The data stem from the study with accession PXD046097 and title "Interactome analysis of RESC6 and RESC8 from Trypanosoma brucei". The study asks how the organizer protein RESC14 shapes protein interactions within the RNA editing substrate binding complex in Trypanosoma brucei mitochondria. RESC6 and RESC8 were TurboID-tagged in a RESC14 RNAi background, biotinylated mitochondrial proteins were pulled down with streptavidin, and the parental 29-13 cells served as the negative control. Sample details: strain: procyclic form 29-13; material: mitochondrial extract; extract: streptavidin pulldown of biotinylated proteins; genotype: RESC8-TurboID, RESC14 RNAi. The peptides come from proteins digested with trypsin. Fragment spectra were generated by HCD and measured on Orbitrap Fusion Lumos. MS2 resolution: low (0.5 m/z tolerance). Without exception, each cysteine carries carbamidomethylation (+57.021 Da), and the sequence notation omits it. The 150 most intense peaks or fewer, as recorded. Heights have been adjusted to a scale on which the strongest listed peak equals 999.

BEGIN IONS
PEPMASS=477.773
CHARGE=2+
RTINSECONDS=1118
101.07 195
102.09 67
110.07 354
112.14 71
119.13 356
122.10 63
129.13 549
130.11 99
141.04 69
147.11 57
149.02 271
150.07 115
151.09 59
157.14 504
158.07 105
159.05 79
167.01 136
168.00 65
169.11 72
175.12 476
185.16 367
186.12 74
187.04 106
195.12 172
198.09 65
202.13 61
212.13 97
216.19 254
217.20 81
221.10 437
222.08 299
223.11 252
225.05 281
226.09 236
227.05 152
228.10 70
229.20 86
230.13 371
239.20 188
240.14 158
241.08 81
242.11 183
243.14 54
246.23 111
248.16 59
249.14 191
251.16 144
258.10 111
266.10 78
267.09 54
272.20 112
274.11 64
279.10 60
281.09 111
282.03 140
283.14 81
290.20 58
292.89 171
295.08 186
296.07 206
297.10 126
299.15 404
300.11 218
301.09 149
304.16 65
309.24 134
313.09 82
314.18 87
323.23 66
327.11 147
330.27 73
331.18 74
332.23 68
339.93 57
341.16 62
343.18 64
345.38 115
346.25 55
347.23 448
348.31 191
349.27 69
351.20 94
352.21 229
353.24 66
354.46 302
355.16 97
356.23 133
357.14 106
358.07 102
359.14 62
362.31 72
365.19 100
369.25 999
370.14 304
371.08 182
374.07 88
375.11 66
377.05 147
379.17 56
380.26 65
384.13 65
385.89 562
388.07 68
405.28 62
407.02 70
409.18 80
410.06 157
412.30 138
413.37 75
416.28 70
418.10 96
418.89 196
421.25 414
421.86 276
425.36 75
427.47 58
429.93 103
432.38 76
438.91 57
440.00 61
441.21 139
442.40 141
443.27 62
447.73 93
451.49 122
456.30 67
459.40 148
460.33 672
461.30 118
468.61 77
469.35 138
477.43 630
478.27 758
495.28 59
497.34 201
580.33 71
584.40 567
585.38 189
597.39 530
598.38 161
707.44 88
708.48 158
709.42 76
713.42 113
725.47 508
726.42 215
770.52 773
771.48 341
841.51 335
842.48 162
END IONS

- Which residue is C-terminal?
  Arginine [R].

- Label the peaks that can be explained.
  175.12 y1 +R, 272.20 y2 +P, 369.25 y3 +P, 497.34 y4 +K, 584.40 y5 +S, 292.89 y5^2+, 713.42 y6 +E, 770.52 y7 +G, 385.89 y7^2+, 841.51 y8 +A, 421.25 y8^2+, 185.16 b2 +LA, 242.11 b3 +G, 351.20 y3-18, 352.21 y3-17, 343.18 a4, 157.14 a2 or y1-18, 370.14 y3 M+1, 585.38 y5 M+1, 771.48 y7 M+1, 842.48 y8 M+1

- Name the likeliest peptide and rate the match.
  LAGESKPPR, 0.99

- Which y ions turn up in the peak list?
  y1, y2, y3, y4, y5, y6, y7 and y8.

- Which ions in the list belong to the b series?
  b2 and b3.

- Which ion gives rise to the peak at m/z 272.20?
  Ion: y2. m/z: 272.20. Corresponds to the last 2 residues (PR), charge 1+.